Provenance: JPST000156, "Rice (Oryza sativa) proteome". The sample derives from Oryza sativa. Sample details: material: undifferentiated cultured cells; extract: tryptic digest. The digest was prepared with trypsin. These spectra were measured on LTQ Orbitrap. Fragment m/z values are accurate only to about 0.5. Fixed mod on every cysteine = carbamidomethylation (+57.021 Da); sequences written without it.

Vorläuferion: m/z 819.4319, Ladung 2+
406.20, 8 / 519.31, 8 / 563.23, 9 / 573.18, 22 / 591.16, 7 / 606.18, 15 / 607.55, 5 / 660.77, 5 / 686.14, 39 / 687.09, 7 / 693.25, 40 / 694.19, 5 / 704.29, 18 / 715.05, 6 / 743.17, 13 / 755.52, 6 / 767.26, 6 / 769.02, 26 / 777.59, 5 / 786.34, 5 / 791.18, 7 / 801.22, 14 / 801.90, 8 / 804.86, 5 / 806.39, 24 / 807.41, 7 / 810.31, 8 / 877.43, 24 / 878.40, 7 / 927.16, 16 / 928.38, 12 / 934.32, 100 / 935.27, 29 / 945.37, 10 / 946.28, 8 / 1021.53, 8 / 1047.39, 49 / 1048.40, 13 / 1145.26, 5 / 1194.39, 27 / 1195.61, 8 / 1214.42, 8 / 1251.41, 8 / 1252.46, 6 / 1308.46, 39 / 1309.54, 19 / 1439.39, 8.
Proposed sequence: TPMGGFLGALSSLSATK - 99%
Mods: none | Calculated monoisotopic mass: 1636.8494 Da | Precursor error: -0.1 ppm | Backbone bonds with an ion: 13 of 16 | Neutral mass: 1636.849 Da | Order not fixed by the main ion series: S14-K17
Matched peaks:
m/z 934.32: y10
m/z 1047.39: y11
m/z 693.25: y7
m/z 1308.46: y14
m/z 686.14: b7-18
m/z 935.27: y10+i
m/z 1194.39: y12
m/z 769.02: y16^2
m/z 877.43: y9
m/z 806.39: y8
m/z 573.18: b6-18
m/z 1309.54: y14+i
m/z 704.29: b7
m/z 927.16: b10-18
m/z 606.18: y6
m/z 743.17: b8-18
m/z 1048.40: y11+i
m/z 945.37: b10
m/z 563.23: a6
m/z 810.31: p-18^2
m/z 1251.41: y13
m/z 1439.39: y15
m/z 519.31: y5
m/z 406.20: y4
m/z 1214.42: b13-18
m/z 878.40: y9+i
m/z 687.09: b7-18+i
m/z 591.16: b6
m/z 807.41: y8+i
m/z 1252.46: y13+i
m/z 694.19: y7+i